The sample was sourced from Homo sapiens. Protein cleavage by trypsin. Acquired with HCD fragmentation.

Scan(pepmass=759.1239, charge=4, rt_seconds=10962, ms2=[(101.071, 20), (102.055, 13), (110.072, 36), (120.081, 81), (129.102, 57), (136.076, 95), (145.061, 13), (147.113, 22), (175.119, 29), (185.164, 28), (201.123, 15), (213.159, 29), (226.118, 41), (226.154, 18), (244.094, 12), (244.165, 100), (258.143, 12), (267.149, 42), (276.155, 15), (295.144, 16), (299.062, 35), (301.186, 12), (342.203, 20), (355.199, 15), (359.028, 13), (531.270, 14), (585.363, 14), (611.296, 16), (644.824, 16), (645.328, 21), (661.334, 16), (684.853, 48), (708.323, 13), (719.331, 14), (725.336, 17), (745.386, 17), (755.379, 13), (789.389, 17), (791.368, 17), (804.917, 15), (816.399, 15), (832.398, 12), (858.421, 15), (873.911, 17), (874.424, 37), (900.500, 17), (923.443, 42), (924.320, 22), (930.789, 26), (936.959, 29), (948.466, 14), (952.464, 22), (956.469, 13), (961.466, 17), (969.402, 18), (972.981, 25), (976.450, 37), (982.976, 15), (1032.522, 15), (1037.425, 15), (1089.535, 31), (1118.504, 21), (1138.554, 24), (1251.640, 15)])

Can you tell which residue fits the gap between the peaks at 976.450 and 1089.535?
The match is leucine or isoleucine (L/I): gap 113.085, residue mass 113.084.

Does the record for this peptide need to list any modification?
Yes - deamidation on N7 and carbamidomethylation on C22.

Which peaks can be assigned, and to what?
101.071  immonium Q
102.055  immonium E
110.072  immonium H
120.081  immonium F
129.102  y1-H2O+
136.076  immonium Y
145.061  b2+
147.113  y1+
185.164  internal-LV-CO
201.123  internal-IS
213.159  internal-LV
226.118  b3-H2O+
226.154  y2-H2O+
244.165  y2+
258.143  internal-KE
355.199  y3-H2O+
661.334  y5+
789.389  y6+
791.368  b7+
816.399  y13++
873.911  y14++
923.443  y15++
948.466  b17++
952.464  y7+
972.981  y16++
976.450  b9+
982.976  b18-H2O++
1032.522  b19-H2O++
1089.535  b10+
1138.554  y9+
1251.640  y10+

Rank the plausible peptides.
GSVEFRN[Deamidated]GQLVVDNHEISVYQC[Carbamidomethyl]KEPK - 0.98

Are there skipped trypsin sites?
Number missed: 2, directly after R6 and K23.

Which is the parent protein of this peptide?
Glyceraldehyde-3-phosphate dehydrogenase, testis-specific (GAPDHS, O14556), residues 129 to 154.